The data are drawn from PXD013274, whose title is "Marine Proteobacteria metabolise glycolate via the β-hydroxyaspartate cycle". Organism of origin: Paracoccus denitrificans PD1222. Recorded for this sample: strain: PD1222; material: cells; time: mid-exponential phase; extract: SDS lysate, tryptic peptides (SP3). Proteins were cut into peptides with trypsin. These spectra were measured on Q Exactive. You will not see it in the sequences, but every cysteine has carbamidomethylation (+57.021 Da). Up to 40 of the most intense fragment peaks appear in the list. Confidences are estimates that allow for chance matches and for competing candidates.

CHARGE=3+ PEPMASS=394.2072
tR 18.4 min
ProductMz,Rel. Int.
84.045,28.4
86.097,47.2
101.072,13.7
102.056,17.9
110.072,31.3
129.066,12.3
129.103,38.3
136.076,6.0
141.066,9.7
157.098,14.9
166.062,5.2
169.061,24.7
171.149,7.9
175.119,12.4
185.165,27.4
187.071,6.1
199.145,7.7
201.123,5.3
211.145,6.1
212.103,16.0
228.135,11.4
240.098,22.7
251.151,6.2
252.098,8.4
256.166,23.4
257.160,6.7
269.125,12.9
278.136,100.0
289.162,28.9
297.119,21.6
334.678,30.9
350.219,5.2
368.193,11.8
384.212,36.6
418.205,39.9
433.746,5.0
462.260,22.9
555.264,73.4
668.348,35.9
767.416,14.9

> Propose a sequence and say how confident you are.
EGAGVVIHEGGR
Confidence: very high

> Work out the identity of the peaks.
175.119 (y1), 289.162 (y3), 418.205 (y4), 555.264 (y5), 278.136 (y5++), 668.348 (y6), 334.678 (y6++), 767.416 (y7), 384.212 (y7++), 433.746 (y8++), 462.260 (y9++), 187.071 (b2), 169.061 (b2-H2O), 240.098 (b3-H2O), 297.119 (b4-H2O), 102.056 (a1), 101.072 (int. GA-CO), 129.066 (int. GA), 129.103 (int. GV-CO), 157.098 (int. GV), 171.149 (int. VV-CO), 199.145 (int. VV), 228.135 (int. AGV), 251.151 (int. IH), 256.166 (int. GVV), 350.219 (int. VIH), 84.045 (immonium E-H2O), 86.097 (immonium L/I), 110.072 (immonium H)

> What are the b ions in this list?
b2.